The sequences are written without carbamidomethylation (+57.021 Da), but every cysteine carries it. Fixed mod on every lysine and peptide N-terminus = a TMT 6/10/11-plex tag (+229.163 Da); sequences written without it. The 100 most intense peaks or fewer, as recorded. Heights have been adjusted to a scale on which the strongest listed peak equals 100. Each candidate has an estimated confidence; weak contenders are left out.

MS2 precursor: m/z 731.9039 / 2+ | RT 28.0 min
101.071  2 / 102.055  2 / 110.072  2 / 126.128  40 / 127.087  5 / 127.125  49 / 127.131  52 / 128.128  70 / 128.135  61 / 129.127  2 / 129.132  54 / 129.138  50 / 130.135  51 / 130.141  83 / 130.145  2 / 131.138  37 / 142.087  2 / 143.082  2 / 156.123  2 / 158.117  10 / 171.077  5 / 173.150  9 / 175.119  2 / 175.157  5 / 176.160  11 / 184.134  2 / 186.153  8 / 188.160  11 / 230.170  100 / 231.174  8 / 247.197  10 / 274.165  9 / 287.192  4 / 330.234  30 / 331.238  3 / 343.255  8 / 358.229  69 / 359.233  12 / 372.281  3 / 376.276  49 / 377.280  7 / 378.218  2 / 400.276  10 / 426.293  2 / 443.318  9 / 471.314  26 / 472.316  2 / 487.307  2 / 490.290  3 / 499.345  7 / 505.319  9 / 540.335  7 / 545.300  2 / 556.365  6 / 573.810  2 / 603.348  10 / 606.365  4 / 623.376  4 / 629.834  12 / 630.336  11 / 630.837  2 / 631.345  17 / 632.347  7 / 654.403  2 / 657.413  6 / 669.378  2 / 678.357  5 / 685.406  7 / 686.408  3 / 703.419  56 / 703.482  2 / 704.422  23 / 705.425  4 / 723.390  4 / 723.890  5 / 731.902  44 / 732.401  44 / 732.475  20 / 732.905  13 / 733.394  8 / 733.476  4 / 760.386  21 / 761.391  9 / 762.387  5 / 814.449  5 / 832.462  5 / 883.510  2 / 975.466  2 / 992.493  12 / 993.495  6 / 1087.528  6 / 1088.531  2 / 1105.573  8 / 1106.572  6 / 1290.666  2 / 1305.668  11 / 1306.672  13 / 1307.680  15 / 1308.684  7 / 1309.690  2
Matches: {"QICEPTEK": "99%"}
Precursor error: +2.0 ppm | Bonds covered: 7 of 7 | From protein: Myomesin 2 (Myom2, Q14BI5) | Location: 1289-1296 | Taxon: Mus musculus | Peptide ends: one end was not made by the enzyme
Fragment ions:
| m/z | ion |
|---|---|
| 101.071 | immonium Q |
| 102.055 | immonium E |
| 126.128 | reporter ion |
| 127.125 | reporter ion |
| 127.131 | reporter ion |
| 128.128 | reporter ion |
| 128.135 | reporter ion |
| 129.127 | reporter ion |
| 129.132 | reporter ion |
| 129.138 | reporter ion |
| 130.135 | reporter ion |
| 130.141 | reporter ion |
| 130.145 | reporter ion |
| 131.138 | reporter ion |
| 230.170 | tag ion |
| 231.174 | tag ion iso1 |
| 330.234 | a1 |
| 331.238 | a1 iso1 |
| 358.229 | b1 |
| 359.233 | b1 iso1 |
| 376.276 | y1 |
| 377.280 | y1 iso1 |
| 443.318 | a2 |
| 471.314 | b2 |
| 472.316 | b2 iso1 |
| 487.307 | y2-H2O |
| 505.319 | y2 |
| 603.348 | a3 |
| 606.365 | y3 |
| 631.345 | b3 |
| 632.347 | b3 iso1 |
| 685.406 | y4-H2O |
| 686.408 | y4-H2O iso1 |
| 703.419 | y4 |
| 704.422 | y4 iso1 |
| 705.425 | y4 iso2 |
| 723.390 | precursor-NH3^2 |
| 723.890 | precursor-NH3^2 iso1 |
| 731.902 | precursor^2 |
| 732.401 | precursor^2 iso1 |
| 732.905 | precursor^2 iso2 |
| 760.386 | b4 |
| 761.391 | b4 iso1 |
| 762.387 | b4 iso2 |
| 814.449 | y5-H2O |
| 832.462 | y5 |
| 975.466 | y6-NH3 |
| 992.493 | y6 |
| 993.495 | y6 iso1 |
| 1087.528 | b7 |
| 1088.531 | b7 iso1 |
| 1105.573 | y7 |
| 1106.572 | y7 iso1 |

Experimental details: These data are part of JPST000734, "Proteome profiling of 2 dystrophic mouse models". Sample species: Mus musculus. Conditions of this sample: strain: C57BL/6 background; material: tibialis anterior muscle; health: mixed: healthy and Duchenne muscular dystrophy models; time: 16 weeks of age; multiplexed genotypes: wild type, mdx, mdx52 (3 mice each); fraction: IEF fraction 59. Cleavage enzyme: trypsin. Acquisition: HCD on Q Exactive.